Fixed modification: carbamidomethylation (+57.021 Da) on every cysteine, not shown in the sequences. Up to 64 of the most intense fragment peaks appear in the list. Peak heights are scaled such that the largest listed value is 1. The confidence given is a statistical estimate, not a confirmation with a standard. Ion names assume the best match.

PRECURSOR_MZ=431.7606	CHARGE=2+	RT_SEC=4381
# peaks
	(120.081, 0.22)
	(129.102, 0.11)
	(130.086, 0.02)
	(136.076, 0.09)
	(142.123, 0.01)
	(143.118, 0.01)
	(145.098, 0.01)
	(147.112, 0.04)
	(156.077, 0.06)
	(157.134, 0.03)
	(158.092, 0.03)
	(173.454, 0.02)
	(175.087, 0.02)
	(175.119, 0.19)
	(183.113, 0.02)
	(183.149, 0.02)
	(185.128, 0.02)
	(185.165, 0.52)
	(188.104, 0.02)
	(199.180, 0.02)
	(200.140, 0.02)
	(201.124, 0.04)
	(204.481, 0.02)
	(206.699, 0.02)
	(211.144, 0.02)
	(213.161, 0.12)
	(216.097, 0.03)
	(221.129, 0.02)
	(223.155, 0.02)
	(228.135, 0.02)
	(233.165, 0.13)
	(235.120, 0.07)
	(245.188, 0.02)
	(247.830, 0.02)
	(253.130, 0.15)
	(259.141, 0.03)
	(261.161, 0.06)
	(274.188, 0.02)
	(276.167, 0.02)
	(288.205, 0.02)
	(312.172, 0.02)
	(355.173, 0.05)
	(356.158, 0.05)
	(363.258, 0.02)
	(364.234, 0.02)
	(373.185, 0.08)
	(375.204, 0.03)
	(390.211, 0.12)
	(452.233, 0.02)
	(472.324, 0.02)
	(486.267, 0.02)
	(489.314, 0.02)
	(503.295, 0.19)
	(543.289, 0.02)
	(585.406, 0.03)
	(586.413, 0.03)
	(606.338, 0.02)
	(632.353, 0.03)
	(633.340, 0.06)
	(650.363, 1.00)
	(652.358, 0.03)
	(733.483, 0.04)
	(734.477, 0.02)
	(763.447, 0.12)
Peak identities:
650.36  y5
185.17  a2
120.08  F immonium
175.12  y1
503.30  y4
233.17  internal IF-CO
763.45  y6
213.16  b2
390.21  y3
373.19  y3-NH3
633.34  y5-NH3
261.16  internal IF
375.20  internal FIN
216.10  internal NT
158.09  y1-NH3
632.35  y5-H2O
259.14  y2-NH3
276.17  y2
188.10  internal NT-CO
486.27  y4-NH3
228.14  internal IN
200.14  internal IN-CO
Potential peptides:
#1 VIFINTR | 75%
#2 VIFLNTR | 25%

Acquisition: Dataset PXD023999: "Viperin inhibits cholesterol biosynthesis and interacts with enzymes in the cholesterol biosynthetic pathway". Material from Homo sapiens was analysed. Sample conditions: strain: HEK293T; material: cells; genotype: 3x-FLAG-viperin overexpression; treatment: anti-FLAG pull-down; extract: anti-FLAG immunoprecipitation. Proteolytic enzyme: trypsin. The instrument in this experiment was Orbitrap Fusion; ions were fragmented by HCD.